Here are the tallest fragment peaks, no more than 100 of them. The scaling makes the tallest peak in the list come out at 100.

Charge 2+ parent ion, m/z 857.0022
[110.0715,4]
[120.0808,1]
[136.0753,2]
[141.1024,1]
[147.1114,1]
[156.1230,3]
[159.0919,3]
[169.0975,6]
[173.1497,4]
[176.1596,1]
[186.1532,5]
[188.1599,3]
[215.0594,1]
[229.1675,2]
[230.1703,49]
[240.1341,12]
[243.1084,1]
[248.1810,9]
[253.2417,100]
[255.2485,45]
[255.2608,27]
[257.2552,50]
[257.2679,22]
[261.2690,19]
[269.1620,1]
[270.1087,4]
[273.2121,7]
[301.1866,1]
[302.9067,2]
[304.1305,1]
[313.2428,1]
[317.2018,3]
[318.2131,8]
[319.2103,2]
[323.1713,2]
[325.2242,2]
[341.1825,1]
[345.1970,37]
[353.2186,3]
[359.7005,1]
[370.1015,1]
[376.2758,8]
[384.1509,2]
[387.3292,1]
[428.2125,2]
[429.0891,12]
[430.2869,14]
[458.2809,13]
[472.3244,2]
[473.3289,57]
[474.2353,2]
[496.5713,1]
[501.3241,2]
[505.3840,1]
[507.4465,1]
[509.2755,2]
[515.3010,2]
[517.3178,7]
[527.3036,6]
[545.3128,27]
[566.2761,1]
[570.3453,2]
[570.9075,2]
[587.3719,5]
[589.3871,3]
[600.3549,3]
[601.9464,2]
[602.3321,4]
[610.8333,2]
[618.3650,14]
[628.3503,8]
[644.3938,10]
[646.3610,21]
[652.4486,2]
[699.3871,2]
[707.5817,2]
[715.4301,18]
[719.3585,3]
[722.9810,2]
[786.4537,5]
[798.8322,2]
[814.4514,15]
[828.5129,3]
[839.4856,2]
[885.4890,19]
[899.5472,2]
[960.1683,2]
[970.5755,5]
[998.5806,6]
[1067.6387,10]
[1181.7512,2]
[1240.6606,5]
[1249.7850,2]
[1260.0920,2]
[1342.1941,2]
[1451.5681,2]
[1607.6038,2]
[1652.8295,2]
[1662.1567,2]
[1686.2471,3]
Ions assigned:
  376.28 y1
  473.33 y2
  587.37 y3
  644.39 y4
  715.43 y5
  828.51 y6
  899.55 y7
  1067.64 y9
  345.20 b1
  458.28 b2
  545.31 b3
  646.36 b4
  814.45 b6
  885.49 b7
  998.58 b8
  570.35 y3-NH3
  527.30 b3-H2O
  628.35 b4-H2O
  317.20 a1
  430.29 a2
  517.32 a3
  618.37 a4
  786.45 a6
  970.58 a8
  240.13 PAA internal
  243.11 AGN internal
  341.18 TPAA internal
  353.22 PAAI internal
  230.17 whole tag
Assignment: (tmt)-DLSTPAAIAGNPK(tmt)
Match probability: 0.99
Calculated monoisotopic mass: 1711.9874 Da
Intensity explained: 47%
Backbone bonds with an ion: 11 of 12
Source protein: Hemoglobin subunit epsilon 1 (A0A3Q2D152)
Observed mass: 1711.990 Da
Specificity: one end was not made by the enzyme

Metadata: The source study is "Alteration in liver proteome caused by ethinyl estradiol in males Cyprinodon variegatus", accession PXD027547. In terms of species, the sample is from Cyprinodon variegatus. Experimental condition: run type: fraction series; material: liver; sex: male; TMT mix: 5 ethinyl estradiol 100 ng/L pools and 5 solvent control (DMSO) pools; time: 7 days exposure. Digestion: trypsin. Instrument for these spectra: LTQ Orbitrap Elite.